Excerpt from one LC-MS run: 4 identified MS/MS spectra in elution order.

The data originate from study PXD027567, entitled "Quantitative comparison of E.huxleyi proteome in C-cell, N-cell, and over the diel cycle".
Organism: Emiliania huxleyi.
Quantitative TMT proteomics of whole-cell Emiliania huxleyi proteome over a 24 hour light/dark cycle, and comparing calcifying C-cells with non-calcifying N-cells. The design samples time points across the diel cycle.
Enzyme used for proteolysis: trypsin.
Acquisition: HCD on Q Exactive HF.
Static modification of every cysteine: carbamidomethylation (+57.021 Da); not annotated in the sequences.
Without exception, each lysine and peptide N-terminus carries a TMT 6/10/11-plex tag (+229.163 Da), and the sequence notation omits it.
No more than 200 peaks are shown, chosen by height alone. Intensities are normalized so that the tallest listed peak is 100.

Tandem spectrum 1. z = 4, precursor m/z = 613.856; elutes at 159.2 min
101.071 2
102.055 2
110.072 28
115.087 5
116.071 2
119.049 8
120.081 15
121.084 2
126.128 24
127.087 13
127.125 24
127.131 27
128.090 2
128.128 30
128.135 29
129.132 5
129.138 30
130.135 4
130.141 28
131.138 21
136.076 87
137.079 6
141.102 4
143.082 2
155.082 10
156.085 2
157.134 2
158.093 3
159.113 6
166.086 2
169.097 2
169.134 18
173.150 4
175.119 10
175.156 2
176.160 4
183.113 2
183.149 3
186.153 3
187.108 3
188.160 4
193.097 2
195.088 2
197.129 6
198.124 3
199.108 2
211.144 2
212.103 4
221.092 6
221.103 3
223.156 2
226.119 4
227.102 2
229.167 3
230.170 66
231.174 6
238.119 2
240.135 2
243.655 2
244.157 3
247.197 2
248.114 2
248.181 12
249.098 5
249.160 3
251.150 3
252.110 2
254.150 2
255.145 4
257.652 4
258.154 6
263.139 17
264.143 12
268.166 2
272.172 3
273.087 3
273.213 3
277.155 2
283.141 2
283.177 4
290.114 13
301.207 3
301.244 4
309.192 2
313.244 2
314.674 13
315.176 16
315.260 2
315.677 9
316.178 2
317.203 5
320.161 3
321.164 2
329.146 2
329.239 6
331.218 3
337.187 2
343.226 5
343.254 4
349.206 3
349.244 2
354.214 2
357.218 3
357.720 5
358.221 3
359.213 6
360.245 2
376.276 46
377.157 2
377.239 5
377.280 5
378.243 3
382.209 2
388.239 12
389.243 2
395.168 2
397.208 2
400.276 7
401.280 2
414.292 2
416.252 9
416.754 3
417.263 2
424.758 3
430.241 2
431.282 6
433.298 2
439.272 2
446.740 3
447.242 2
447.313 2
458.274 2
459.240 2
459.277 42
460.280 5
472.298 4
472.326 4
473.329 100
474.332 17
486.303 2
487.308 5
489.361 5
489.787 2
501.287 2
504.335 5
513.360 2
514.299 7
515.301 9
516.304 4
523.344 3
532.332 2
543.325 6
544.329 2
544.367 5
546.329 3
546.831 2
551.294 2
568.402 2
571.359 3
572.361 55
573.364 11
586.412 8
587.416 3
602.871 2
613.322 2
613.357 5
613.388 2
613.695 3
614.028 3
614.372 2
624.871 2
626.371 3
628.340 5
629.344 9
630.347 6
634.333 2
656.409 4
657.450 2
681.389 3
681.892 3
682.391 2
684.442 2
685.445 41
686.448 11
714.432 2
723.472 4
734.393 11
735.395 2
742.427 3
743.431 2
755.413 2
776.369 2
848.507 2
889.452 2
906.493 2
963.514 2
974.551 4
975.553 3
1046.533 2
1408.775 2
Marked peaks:
376.276  y1
473.329  y2
586.412  y3
723.472  y4
681.389  y11²⁺
317.203  b1
388.239  b2
459.277  b3
572.361  b4
685.445  b5
848.507  b6
568.402  y3-H2O
974.551  b8-H2O
360.245  a2
431.282  a3
544.367  a4
657.450  a5
115.087  internal AA-CO
127.087  internal GP-CO
143.082  internal AA
155.082  internal GP
159.113  internal SV-CO
169.097  internal SV-H2O
169.134  internal PV-CO
183.149  internal LP-CO
187.108  internal SV
193.097  internal YG-CO
197.129  internal PV
211.144  internal LP
212.103  internal GGP
221.092  internal YG
223.156  internal HL-CO
249.160  internal LY-CO
251.150  internal HL
254.150  internal GPV
268.166  internal PVA
277.155  internal LY
329.146  internal AEQ
377.157  internal EQH-H2O
395.168  internal EQH
397.208  internal PVAE
101.071  imm(Q)
102.055  imm(E)
110.072  imm(H)
136.076  imm(Y)
230.170  cleaved tag
126.128  reporter
127.125  reporter
127.131  reporter
128.128  reporter
128.135  reporter
129.132  reporter
129.138  reporter
130.135  reporter
130.141  reporter
131.138  reporter
128.090  internal GP-CO+i
137.079  imm(Y)+i
156.085  internal GP+i
231.174  cleaved tag+i
377.280  y1+i
389.243  b2+i
460.280  b3+i
474.332  y2+i
573.364  b4+i
587.416  y3+i
681.892  y11²⁺+i
682.391  y11²⁺+2i
686.448  b5+i
975.553  b8-H2O+i
Suggested sequence: SAAILYGSVGGPVAEQHLPK
Confidence: 99%
Explained intensity: 65% | Residues the ladder does not order: G7-V9, G10-Q16

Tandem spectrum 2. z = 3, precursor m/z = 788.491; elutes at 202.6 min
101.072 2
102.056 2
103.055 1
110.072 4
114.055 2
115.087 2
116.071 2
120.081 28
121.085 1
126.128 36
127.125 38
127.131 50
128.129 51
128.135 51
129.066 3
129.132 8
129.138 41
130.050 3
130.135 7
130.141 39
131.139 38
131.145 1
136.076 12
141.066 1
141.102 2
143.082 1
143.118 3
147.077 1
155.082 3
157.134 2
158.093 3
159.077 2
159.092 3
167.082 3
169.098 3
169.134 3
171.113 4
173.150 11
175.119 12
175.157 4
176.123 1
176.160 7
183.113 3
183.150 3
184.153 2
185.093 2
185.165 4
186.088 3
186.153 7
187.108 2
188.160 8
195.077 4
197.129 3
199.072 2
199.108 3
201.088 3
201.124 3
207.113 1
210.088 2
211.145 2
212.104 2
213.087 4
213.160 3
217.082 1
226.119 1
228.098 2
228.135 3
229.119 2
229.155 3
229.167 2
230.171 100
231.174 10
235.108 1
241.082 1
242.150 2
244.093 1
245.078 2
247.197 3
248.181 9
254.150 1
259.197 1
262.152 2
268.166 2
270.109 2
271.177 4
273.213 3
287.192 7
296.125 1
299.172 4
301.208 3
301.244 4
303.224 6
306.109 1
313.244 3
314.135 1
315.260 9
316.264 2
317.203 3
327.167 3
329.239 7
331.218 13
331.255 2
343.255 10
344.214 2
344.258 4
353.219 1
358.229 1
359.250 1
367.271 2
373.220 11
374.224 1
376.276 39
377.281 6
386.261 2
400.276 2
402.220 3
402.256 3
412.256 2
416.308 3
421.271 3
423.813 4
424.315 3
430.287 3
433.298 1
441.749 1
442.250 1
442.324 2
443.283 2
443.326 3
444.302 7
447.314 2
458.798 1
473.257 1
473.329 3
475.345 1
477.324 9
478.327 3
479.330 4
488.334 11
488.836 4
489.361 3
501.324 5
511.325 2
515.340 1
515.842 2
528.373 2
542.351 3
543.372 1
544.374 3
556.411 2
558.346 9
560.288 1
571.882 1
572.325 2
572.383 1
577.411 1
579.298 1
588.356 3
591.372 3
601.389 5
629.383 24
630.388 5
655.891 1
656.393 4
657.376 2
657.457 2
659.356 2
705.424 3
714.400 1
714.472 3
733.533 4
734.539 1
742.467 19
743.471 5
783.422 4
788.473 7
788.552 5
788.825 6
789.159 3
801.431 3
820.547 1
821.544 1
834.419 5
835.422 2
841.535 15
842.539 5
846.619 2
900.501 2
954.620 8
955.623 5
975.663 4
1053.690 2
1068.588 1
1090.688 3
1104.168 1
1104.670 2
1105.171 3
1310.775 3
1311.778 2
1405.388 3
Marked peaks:
376.276  y1
733.533  y2
367.271  y2²⁺
846.619  y3
423.813  y3²⁺
975.663  y4
488.334  y4²⁺
1090.688  y5
1310.775  y7
655.891  y7²⁺
705.424  y8²⁺
331.218  b1
444.302  b2
501.324  b3
558.346  b4
629.383  b5
742.467  b6
841.535  b7
954.620  b8
1053.690  b9
359.250  y1-NH3
479.330  y4-H2O²⁺
303.224  a1
416.308  a2
473.329  a3
601.389  a5
714.472  a6
186.088  internal GGA
228.135  internal LGG
242.150  internal GAL
299.172  internal LGGA
102.056  imm(E)
136.076  imm(Y)
230.171  cleaved tag
126.128  reporter
127.125  reporter
127.131  reporter
128.129  reporter
128.135  reporter
129.132  reporter
129.138  reporter
130.135  reporter
130.141  reporter
131.139  reporter
131.145  reporter
231.174  cleaved tag+i
377.281  y1+i
424.315  y3²⁺+i
488.836  y4²⁺+i
630.388  b5+i
734.539  y2+i
743.471  b6+i
842.539  b7+i
955.623  b8+i
1311.778  y7+i
Suggested sequence: TLGGALVLVGYDEIKK
Confidence: 99%
Explained intensity: 62% | Residues the ladder does not order: G10-Y11

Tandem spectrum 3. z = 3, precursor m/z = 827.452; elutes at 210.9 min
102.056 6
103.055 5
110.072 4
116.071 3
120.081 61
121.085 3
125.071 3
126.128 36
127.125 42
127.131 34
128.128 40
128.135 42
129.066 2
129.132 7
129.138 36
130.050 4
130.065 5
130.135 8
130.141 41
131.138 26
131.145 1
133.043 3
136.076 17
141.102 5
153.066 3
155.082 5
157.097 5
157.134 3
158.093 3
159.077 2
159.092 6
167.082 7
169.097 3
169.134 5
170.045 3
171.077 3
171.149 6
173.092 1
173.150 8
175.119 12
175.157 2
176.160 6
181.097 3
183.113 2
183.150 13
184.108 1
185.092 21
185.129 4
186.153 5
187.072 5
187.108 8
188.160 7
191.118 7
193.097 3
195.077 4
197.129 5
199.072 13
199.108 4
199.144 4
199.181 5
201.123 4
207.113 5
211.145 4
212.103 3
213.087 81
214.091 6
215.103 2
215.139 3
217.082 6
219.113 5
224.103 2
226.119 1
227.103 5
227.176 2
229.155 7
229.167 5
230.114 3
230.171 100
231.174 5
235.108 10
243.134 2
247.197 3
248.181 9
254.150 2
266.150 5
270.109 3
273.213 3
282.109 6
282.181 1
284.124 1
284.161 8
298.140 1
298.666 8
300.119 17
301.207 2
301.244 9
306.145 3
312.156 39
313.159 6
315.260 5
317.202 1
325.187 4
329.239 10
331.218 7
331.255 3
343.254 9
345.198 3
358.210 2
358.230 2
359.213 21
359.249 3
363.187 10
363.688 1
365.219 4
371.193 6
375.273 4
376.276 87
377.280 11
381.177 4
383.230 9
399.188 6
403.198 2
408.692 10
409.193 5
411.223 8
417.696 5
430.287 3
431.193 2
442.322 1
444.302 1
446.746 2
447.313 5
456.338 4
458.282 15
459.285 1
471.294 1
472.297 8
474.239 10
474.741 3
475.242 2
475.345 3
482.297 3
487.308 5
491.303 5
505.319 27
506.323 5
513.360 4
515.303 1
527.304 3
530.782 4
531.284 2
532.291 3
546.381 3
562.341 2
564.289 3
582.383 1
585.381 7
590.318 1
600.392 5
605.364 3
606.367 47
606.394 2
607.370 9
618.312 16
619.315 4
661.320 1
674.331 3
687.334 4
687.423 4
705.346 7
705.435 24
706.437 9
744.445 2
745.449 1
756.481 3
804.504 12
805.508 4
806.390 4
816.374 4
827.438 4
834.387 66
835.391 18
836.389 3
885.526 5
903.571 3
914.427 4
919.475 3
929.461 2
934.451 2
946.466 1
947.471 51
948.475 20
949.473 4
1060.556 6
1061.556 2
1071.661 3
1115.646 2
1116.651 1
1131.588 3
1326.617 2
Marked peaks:
376.276  y1
505.319  y2
606.367  y3
705.435  y4
804.504  y5
903.571  y6
1115.646  y8
359.213  b1
458.282  b2
618.312  b3
705.346  b4
834.387  b5
947.471  b6
1060.556  b7
1131.588  b8
359.249  y1-NH3
487.308  y2-H2O
687.423  y4-H2O
687.334  b4-H2O
816.374  b5-H2O
929.461  b6-H2O
331.218  a1
430.287  a2
590.318  a3
806.390  a5
919.475  a6
282.109  internal SPD-H2O
300.119  internal SPD
306.145  internal AFS
312.156  internal PDV
399.188  internal SPDV
403.198  internal AFSP
411.223  internal PDVV
102.056  imm(E)
120.081  imm(F)
133.043  imm(C(cam))
230.171  cleaved tag
126.128  reporter
127.125  reporter
127.131  reporter
128.128  reporter
128.135  reporter
129.132  reporter
129.138  reporter
130.135  reporter
130.141  reporter
131.138  reporter
131.145  reporter
121.085  imm(F)+i
231.174  cleaved tag+i
313.159  internal PDV+i
377.280  y1+i
459.285  b2+i
506.323  y2+i
607.370  y3+i
619.315  b3+i
706.437  y4+i
805.508  y5+i
835.391  b5+i
836.389  b5+2i
948.475  b6+i
949.473  b6+2i
1061.556  b7+i
1116.651  y8+i
Suggested sequence: EVCSEIIAFSPDVVVTEK
Confidence: 99%
Explained intensity: 62% | Residues the ladder does not order: F9-S10, P11-D12

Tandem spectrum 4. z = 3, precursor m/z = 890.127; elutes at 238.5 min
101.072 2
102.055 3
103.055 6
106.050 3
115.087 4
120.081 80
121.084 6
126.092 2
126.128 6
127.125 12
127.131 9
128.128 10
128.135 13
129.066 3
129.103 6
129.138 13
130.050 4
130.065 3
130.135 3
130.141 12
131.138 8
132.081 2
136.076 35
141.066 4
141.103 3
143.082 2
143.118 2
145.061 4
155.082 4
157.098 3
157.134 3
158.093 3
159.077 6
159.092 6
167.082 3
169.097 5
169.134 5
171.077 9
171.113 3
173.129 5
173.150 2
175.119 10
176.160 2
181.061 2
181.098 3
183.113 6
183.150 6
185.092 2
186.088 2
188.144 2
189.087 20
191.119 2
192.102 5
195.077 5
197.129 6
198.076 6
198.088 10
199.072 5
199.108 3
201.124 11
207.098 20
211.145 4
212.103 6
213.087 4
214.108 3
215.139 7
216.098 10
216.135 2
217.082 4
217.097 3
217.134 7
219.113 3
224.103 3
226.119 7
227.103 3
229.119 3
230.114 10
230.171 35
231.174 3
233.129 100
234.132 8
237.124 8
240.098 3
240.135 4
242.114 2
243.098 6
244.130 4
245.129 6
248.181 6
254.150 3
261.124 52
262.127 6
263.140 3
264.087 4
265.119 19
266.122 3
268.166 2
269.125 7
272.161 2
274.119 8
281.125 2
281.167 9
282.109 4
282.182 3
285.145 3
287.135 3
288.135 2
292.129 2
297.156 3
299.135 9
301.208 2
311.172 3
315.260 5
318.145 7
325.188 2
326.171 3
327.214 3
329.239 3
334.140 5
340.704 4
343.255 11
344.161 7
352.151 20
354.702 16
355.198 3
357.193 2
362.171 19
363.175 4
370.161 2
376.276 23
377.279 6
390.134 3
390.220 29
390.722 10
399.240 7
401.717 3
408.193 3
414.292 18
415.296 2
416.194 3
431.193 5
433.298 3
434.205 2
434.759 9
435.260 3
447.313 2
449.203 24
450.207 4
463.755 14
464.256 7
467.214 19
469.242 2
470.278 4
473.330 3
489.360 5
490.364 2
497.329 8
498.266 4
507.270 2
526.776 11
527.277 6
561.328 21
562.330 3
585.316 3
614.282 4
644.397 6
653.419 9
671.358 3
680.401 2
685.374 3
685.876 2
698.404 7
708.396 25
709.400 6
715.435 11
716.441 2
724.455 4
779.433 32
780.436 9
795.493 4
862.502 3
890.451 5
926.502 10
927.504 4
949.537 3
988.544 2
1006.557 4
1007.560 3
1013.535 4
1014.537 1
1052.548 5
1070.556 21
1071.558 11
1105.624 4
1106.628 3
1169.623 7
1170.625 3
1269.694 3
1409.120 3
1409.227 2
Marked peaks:
106.050  y1
207.098  y2
370.161  y3
467.214  y4
614.282  y5
343.255  b1
414.292  b2
561.328  b3
708.396  b4
779.433  b5
926.502  b6
1013.535  b7
1070.556  b8
1169.623  b9
189.087  y2-H2O
352.151  y3-H2O
449.203  y4-H2O
497.329  b3-CH4SO
644.397  b4-CH4SO
715.435  b5-CH4SO
862.502  b6-CH4SO
949.537  b7-CH4SO
1006.557  b8-CH4SO
1052.548  b8-H2O
1105.624  b9-CH4SO
315.260  a1
680.401  a4
186.088  internal GGA
198.088  internal TGG-H2O
216.098  internal TGG
226.119  internal SGV-H2O
244.130  internal SGV
254.150  internal SAL-H2O
269.125  internal QSA-H2O
272.161  internal SAL
274.119  internal FSG-H2O
287.135  internal QSA
292.129  internal FSG
344.161  internal PYT-H2O
362.171  internal PYT
408.193  internal FPY
101.072  imm(Q)
120.081  imm(F)
136.076  imm(Y)
230.171  cleaved tag
126.128  reporter
127.125  reporter
127.131  reporter
128.128  reporter
128.135  reporter
129.138  reporter
130.135  reporter
130.141  reporter
131.138  reporter
121.084  imm(F)+i
231.174  cleaved tag+i
363.175  internal PYT+i
415.296  b2+i
450.207  y4-H2O+i
562.330  b3+i
709.400  b4+i
716.441  b5-CH4SO+i
780.436  b5+i
927.504  b6+i
1007.560  b8-CH4SO+i
1014.537  b7+i
1071.558  b8+i
1106.628  b9-CH4SO+i
1170.625  b9+i
Suggested sequence: LAM(ox)FAFSGVVTQSALTGGAFPYTS
Confidence: 99%
Explained intensity: 47% | Protein: Light harvesting protein (EHUX00137_LOCUS22786, A0A7S3WIW7) | Residues the ladder does not order: V10-A19